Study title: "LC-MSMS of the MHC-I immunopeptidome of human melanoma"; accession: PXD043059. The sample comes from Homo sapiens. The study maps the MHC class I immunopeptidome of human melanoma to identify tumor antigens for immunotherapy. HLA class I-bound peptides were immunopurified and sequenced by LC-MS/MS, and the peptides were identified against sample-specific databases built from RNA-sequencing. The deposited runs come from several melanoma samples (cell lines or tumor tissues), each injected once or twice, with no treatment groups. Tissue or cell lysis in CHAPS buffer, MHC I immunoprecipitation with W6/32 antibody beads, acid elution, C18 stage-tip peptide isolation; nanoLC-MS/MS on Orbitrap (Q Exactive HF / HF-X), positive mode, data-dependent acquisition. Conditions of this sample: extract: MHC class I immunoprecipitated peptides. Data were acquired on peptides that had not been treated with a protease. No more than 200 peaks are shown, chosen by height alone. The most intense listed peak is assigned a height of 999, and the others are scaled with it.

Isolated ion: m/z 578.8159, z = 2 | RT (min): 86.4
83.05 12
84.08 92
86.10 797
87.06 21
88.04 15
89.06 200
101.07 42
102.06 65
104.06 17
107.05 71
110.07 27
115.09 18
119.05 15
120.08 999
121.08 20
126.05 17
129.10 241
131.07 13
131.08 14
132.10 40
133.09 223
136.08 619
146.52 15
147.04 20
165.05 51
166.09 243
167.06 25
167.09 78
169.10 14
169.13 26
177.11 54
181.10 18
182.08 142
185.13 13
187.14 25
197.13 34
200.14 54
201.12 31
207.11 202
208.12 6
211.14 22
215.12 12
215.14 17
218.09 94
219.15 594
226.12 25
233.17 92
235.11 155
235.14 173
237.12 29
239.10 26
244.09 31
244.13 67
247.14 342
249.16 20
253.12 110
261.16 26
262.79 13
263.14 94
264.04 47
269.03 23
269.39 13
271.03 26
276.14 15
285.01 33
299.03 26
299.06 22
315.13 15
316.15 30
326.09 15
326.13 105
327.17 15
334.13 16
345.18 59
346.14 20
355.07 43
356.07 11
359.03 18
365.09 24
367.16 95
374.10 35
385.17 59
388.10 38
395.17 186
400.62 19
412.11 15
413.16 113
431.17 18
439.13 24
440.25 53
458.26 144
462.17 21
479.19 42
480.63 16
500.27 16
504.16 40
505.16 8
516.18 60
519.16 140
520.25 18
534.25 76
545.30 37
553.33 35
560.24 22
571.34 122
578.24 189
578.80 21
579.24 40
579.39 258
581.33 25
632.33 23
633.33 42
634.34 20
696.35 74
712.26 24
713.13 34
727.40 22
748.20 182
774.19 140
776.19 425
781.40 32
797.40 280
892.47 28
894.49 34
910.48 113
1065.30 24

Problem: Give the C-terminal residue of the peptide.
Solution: Phenylalanine, written F.

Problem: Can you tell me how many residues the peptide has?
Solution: 10 residues in total.

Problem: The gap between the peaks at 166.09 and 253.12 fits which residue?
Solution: Subtraction gives 87.03, which matches the residue mass of serine (S) (87.03).

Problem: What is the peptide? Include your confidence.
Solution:
  VFITDKISSF (99%)

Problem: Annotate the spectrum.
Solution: 84.08 (Imm-K-NH3); 86.10 (Imm-L/I); 88.04 (Imm-D); 120.08 (Imm-F); 121.08 (Imm-F 13C); 166.09 (y1); 167.09 (y1 13C); 219.15 (a2); 235.11 (y2-H2O); 247.14 (b2); 253.12 (y2); 327.17 (int TDK-H2O); 345.18 (int TDK); 458.26 (int ITDK); 581.33 (y5); 696.35 (y6); 797.40 (y7); 892.47 (y8-H2O); 910.48 (y8)

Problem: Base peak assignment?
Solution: The ion Imm-F accounts for m/z 120.08: the immonium ion of phenylalanine.

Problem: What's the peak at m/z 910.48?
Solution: For m/z 910.48, the assignment is y8: the last 8 residues (ITDKISSF), charge 1+.

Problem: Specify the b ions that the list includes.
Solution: b2.

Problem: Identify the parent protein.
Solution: Nucleolar protein 9 (NOP9, Q86U38), residues 270 to 279.